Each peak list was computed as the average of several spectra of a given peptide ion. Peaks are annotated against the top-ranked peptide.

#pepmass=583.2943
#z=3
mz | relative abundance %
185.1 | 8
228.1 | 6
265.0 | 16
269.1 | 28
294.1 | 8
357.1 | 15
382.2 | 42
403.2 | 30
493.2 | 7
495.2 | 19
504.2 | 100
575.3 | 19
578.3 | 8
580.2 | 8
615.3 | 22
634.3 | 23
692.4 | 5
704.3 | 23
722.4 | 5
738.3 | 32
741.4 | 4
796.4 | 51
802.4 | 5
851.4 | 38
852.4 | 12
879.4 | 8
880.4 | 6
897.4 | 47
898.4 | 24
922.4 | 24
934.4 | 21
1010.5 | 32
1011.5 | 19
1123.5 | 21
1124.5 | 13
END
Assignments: 403.2: y3 +VER, 504.2: y4 +T, 796.4: y6 +YE, 897.4: y7 +T, 1010.5: y8 +L, 1123.5: y9 +L, 357.1: b3 +DQL, 738.3: b6 +MHL, 851.4: b7 +L, 615.3: y5-H2O, 879.4: y7-H2O, 934.4: b8-H2O, 852.4: b7 13C, 898.4: y7 13C, 1011.5: y8 13C, 1124.5: y9 13C
Rank 1: DQLMHLLTYETVER, 99%
PTMs: none; Molecular formula: C76H122N20O25S; Calculated monoisotopic mass: 1746.8611 Da; Share of listed intensity explained: 65%; Protein: Chorismate mutase 1, chloroplastic (CM1, B4FNK8); Location: 237-250; Species: Zea mays; Residues the ladder does not order: D1-L3, M4-H5, Y9-E10, V12-R14

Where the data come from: The sample derives from Zea mays. Fragmentation: HCD. Fragment tolerance: 0.5 m/z.